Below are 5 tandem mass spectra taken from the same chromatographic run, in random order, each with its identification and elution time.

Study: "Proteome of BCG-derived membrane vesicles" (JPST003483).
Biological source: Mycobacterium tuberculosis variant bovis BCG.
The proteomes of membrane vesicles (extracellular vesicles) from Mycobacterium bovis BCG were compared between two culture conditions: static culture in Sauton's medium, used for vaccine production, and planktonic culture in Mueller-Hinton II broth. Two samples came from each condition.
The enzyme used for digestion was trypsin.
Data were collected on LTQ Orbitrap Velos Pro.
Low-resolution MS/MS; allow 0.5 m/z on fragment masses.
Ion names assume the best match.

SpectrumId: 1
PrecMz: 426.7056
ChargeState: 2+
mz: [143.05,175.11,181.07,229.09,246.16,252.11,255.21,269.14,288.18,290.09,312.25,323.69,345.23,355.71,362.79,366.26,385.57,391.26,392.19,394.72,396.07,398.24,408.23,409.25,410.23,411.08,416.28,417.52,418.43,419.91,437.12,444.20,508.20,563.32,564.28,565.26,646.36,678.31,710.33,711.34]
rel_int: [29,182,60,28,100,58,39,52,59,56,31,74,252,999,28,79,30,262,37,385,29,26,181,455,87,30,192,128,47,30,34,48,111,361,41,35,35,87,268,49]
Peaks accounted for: y1 at 175.11; y2 at 288.18; y3 at 345.23; y4 at 416.28; y5 at 563.32; y6 at 710.33; y6++ at 355.71; y7++ at 391.26; b2 at 143.05; b3 at 290.09; b4 at 437.12; b5 at 508.20; b6 at 565.26; b7 at 678.31; y4-H2O at 398.24; y5 13C at 564.28; y6 13C at 711.34
Proposed peptide: AAM[Oxidation]M[Oxidation]AGLR
Estimated confidence: 0.99
tR = 17.0 min

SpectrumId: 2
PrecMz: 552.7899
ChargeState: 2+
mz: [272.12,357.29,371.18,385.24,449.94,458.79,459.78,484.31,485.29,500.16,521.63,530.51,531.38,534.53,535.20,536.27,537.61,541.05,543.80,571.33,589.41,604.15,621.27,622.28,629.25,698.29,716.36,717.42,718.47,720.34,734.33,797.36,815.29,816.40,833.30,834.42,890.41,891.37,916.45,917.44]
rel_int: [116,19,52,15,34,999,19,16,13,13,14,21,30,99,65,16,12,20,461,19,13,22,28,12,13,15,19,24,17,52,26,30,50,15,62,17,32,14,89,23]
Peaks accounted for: y2 at 272.12; y3 at 371.18; y8 at 916.45; y8++ at 458.79; b7 at 734.33; b8 at 833.30; b8-H2O at 815.29; parent-H2O++ at 543.80; b8-H2O 13C at 816.40; b8 13C at 834.42; y8 13C at 917.44
Proposed peptide: STPTM[Oxidation]LSVPR
Estimated confidence: 0.98
tR = 24.7 min

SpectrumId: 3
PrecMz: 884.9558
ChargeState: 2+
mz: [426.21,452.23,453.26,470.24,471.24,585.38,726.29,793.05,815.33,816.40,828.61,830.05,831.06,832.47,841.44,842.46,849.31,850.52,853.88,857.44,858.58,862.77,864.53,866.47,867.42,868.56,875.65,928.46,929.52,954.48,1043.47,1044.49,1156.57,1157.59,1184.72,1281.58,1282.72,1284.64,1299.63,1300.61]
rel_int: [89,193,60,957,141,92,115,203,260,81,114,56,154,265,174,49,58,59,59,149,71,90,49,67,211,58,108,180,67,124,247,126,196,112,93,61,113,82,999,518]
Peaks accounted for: y4 at 470.24; y5 at 585.38; y7 at 815.33; y8 at 928.46; y9 at 1043.47; y10 at 1156.57; y11 at 1284.64; y14++ at 793.05; y15++ at 828.61; b7 at 726.29; b8 at 841.44; b9 at 954.48; b11 at 1184.72; b12 at 1299.63; y4-H2O at 452.23; b12-H2O at 1281.58; y4 13C at 471.24; y7 13C at 816.40; b8 13C at 842.46; y8 13C at 929.52; y9 13C at 1044.49; y10 13C at 1157.59; b12 13C at 1300.61
Proposed peptide: IANGEKLDITEDPTPR
Estimated confidence: 0.99
tR = 25.0 min

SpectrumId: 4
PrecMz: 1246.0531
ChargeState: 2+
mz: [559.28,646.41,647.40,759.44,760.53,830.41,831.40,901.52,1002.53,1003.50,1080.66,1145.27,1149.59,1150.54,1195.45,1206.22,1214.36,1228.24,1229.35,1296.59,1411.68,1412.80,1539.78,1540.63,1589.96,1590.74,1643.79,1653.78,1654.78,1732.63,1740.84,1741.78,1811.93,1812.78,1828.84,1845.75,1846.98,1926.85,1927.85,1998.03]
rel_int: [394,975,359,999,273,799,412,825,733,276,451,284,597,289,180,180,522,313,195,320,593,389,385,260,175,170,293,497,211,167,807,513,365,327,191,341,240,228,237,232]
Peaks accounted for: y5 at 559.28; y6 at 646.41; y7 at 759.44; y8 at 830.41; y9 at 901.52; y10 at 1002.53; y11 at 1149.59; y12 at 1296.59; y13 at 1411.68; y14 at 1539.78; y15 at 1653.78; y16 at 1740.84; y17 at 1811.93; y18 at 1926.85; y19 at 1998.03; y22++ at 1145.27; b12 at 1195.45; b17 at 1732.63; b18 at 1845.75; b18-NH3 at 1828.84; y6 13C at 647.40; y7 13C at 760.53; y8 13C at 831.40; y10 13C at 1003.50; y11 13C at 1150.54; y13 13C at 1412.80; y14 13C at 1540.63; y15 13C at 1654.78; y16 13C at 1741.78; y17 13C at 1812.78; y18 13C at 1927.85
Proposed peptide: SDGAYADASNQDM[Oxidation]FTAALSGLVDR
Estimated confidence: 0.99
tR = 37.1 min

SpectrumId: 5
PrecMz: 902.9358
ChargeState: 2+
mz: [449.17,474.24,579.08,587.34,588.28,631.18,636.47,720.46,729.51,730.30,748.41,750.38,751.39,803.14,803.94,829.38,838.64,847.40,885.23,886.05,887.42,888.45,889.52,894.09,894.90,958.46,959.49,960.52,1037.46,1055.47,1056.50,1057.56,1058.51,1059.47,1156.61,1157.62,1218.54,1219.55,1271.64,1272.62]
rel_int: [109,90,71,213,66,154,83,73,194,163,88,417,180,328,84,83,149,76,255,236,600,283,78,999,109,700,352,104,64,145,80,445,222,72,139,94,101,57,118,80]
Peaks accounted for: y4 at 474.24; y5 at 587.34; y6 at 750.38; y7 at 887.42; y8 at 958.46; y9 at 1057.56; y10 at 1156.61; y10++ at 579.08; y11 at 1271.64; y11++ at 636.47; y13++ at 729.51; y14++ at 803.14; y15++ at 838.64; b7 at 748.41; b8 at 847.40; b10 at 1055.47; b11 at 1218.54; b6-H2O at 631.18; b8-H2O at 829.38; b10-H2O at 1037.46; parent-H2O++ at 894.09; y5 13C at 588.28; y6 13C at 751.39; y7 13C at 888.45; y8 13C at 959.49; b10 13C at 1056.50; y9 13C at 1058.51; y10 13C at 1157.62; b11 13C at 1219.55; y11 13C at 1272.62
Proposed peptide: EAFGEDVVAHYLNNAR
Estimated confidence: 0.99
tR = 34.0 min